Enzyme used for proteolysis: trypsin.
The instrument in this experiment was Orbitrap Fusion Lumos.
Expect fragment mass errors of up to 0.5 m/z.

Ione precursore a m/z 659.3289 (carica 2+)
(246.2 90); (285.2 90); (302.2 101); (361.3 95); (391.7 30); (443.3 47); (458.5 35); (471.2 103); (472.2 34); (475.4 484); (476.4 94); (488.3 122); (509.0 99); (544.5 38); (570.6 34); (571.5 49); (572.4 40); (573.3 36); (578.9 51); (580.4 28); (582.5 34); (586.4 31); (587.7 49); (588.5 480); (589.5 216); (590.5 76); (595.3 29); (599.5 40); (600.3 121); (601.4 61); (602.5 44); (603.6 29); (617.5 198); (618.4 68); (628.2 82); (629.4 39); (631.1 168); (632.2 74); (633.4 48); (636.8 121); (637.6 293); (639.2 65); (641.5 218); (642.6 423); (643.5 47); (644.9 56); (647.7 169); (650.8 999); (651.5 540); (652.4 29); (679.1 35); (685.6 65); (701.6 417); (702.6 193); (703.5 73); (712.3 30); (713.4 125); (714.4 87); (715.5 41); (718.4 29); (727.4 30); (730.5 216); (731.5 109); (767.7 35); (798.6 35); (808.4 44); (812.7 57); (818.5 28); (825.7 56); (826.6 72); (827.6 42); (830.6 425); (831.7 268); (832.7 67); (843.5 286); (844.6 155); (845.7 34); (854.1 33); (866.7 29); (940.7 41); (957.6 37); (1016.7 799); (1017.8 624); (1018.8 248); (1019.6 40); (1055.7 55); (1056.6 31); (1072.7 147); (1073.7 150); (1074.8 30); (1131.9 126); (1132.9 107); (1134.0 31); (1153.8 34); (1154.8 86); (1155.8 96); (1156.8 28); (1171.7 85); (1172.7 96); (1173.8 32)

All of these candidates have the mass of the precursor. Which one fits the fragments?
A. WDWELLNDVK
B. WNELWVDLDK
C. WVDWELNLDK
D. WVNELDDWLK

Pick A, WDWELLNDVK. Matches among the b and y ions: 17 for A, 6 for B, 6 for C and 3 for D.

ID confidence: high
Fragment annotation: [(302.2, "b2"), (361.3, "y3"), (475.4, "y4"), (476.4, "y4 isotope"), (488.3, "b3"), (509.0, "y8++"), (571.5, "y5-NH3"), (588.5, "y5"), (589.5, "y5 isotope"), (617.5, "b4"), (618.4, "b4 isotope"), (701.6, "y6"), (702.6, "y6 isotope"), (730.5, "b5"), (731.5, "b5 isotope"), (812.7, "y7-H2O"), (830.6, "y7"), (831.7, "y7 isotope"), (843.5, "b6"), (844.6, "b6 isotope"), (957.6, "b7"), (1016.7, "y8"), (1017.8, "y8 isotope"), (1072.7, "b8"), (1131.9, "y9"), (1132.9, "y9 isotope"), (1171.7, "b9")]